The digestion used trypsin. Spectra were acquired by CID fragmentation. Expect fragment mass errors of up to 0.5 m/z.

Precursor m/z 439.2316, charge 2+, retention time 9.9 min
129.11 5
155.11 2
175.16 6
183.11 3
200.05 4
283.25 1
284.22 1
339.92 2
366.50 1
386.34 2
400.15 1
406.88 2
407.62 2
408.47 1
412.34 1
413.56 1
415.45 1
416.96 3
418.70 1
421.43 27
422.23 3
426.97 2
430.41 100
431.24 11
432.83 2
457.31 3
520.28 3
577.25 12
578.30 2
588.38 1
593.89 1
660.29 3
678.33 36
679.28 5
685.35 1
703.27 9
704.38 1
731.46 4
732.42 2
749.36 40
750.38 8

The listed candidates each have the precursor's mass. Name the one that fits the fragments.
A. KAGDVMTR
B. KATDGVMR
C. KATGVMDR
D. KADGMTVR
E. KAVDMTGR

KATGVMDR, choice C. b and y ions with a match: 7 for A, 7 for B, 11 for C, 6 for D and 6 for E.

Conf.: 99%
Ion assignments: 430.41 parent-H2O++, 749.36 y7+, 678.33 y6+, 577.25 y5+, 703.27 b7+, 750.38 y7+ M+1, 175.16 y1+, 679.28 y6+ M+1, 200.05 b2+, 731.46 y7-H2O+, 183.11 b2-NH3+, 520.28 y4+, 457.31 b5+, 660.29 y6-H2O+, 578.30 y5+ M+1, 704.38 b7+ M+1